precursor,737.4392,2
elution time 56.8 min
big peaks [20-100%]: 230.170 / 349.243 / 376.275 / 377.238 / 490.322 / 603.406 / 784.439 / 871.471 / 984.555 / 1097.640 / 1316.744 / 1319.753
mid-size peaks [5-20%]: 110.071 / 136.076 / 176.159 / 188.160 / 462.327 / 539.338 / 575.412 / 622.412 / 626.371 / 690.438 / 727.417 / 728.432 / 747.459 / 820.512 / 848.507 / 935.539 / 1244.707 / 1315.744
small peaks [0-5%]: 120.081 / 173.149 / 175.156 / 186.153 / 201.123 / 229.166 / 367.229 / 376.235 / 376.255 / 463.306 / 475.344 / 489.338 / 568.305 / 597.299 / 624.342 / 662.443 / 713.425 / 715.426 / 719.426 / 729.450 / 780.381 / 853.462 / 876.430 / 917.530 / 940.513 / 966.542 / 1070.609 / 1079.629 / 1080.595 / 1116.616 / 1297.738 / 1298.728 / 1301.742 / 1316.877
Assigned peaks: 120.081: imm(F); 136.076: imm(Y); 201.123: internal LS; 230.170: cleaved tag; 349.243: a1; 376.275: y1; 377.238: b1; 462.327: a2; 490.322: b2; 539.338: y2; 575.412: a3; 603.406: b3; 626.371: y3; 662.443: a4; 690.438: b4; 727.417: y4; 728.432: p-H2O^2; 729.450: b5-H2O; 747.459: b5; 784.439: y5; 820.512: a6; 848.507: b6; 853.462: y6-H2O; 871.471: y6; 917.530: b7-H2O; 935.539: b7; 966.542: y7-H2O; 984.555: y7; 1079.629: y8-H2O; 1080.595: b8-H2O; 1097.640: y8
Match: (+229.16)-FLLSGTSYK(+229.16)
P(correct): 99%
PTMs: a TMT 6/10/11-plex tag on the N-terminus and a TMT 6/10/11-plex tag on K9
Calculated monoisotopic mass: 1472.8645 Da
Explained intensity: 75%
Protein match: Trifunctional enzyme subunit beta, mitochondrial (Hadhb, Q99JY0)
Termini: one end was not made by the enzyme

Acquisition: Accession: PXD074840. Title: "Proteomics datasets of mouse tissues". The sample comes from Mus musculus. Proteolysis: trypsin. Fragment spectra were generated by HCD and measured on Orbitrap Exploris 240.